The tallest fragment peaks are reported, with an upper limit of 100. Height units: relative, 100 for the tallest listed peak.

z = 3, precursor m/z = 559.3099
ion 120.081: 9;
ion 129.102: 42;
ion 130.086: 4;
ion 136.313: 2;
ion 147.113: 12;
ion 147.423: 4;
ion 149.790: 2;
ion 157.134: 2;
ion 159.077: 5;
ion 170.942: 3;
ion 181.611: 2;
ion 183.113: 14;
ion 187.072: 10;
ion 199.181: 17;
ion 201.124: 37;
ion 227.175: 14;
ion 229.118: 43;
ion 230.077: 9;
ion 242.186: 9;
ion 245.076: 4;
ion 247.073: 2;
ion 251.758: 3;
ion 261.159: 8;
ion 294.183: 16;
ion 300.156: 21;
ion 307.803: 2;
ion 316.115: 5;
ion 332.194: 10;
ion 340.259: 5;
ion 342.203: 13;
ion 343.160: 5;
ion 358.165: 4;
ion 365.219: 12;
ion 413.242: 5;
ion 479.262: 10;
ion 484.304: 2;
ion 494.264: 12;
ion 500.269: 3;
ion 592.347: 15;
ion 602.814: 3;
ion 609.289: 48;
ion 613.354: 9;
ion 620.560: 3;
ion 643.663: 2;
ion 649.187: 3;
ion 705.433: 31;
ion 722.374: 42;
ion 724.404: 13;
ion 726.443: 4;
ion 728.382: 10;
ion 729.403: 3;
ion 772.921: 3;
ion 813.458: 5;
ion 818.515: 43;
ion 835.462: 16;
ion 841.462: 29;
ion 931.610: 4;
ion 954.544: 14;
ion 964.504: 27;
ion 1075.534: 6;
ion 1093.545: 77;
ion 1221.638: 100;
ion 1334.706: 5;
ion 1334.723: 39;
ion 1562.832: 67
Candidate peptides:
* LDILKEELLDEAFK (99%)
Modifications: none
Theoretical neutral mass: 1674.9080 Da
Precursor error: -0.1 ppm
Cleavages seen: 13 of 13
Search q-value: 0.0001
Neutral mass: 1674.908 Da
Order not fixed by the main ion series: none
Peak labels: 120.081 F immonium, 129.102 y(1)-18, 130.086 y(1)-17, 147.113 y(1), 183.113 y(3)^2+, 199.181 int IL-28, 201.124 a(2), 227.175 int IL, 229.118 b(2), 242.186 int LK, 245.076 int DE, 294.183 y(2), 316.115 int DEA, 342.203 b(3), 365.219 y(3), 494.264 y(4), 500.269 int LKEE, 602.814 y(10)-17^2+, 609.289 y(5), 722.374 y(6), 724.404 y(12)^2+, 772.921 y(13)-18^2+, 835.462 y(7), 841.462 b(7), 954.544 b(8), 964.504 y(8), 1075.534 y(9)-18, 1093.545 y(9), 1221.638 y(10), 1334.723 y(11), 1562.832 y(13)

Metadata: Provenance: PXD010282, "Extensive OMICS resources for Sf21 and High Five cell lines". Species listed for the study: Spodoptera frugiperda and Trichoplusia ni. Sample conditions: strain: High Five; material: cells; extract: tryptic peptides, high pH reversed-phase prefractionated; method: MaxQuant Andromeda peak list, HCD FTMS. The protein sample was treated with trypsin for digestion. Note that fragments of known charge are reported as if singly charged.